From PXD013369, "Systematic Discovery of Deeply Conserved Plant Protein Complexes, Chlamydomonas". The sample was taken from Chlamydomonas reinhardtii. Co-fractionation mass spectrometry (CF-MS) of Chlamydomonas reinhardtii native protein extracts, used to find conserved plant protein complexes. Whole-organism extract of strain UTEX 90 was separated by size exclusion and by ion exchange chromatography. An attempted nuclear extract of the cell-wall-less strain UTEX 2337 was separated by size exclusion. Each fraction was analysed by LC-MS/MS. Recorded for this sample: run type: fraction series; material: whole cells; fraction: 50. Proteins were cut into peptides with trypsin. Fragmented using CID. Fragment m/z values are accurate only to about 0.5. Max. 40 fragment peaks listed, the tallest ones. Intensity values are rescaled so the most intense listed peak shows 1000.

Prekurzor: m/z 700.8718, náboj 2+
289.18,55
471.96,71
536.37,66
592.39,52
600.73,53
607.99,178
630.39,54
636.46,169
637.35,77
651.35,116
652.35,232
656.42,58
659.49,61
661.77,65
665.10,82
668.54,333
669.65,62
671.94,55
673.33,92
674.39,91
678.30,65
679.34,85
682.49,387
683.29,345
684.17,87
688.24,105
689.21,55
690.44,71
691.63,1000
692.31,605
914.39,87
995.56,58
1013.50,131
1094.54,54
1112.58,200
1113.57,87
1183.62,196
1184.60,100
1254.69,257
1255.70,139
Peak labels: 289.18 -> y3 | 673.33 -> y7 | 471.96 -> y9++ | 536.37 -> y10++ | 600.73 -> y11++ | 636.46 -> y12++ | 914.39 -> b8 | 1013.50 -> b9 | 1112.58 -> b10 | 1183.62 -> b11 | 1254.69 -> b12 | 656.42 -> y7-NH3 | 995.56 -> b9-H2O | 1094.54 -> b10-H2O | 691.63 -> p-H2O++ | 1113.57 -> b10 iso1 | 1184.60 -> b11 iso1 | 1255.70 -> b12 iso1
Potential peptides:
1. EAEELRGEVVAAK (0.99)
Modified residues: none
Monoisotopic mass: 1399.7307 Da
Mass error: -1.2 ppm
Bonds covered: 10 of 12
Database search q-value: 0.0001
Neutral mass: 1399.729 Da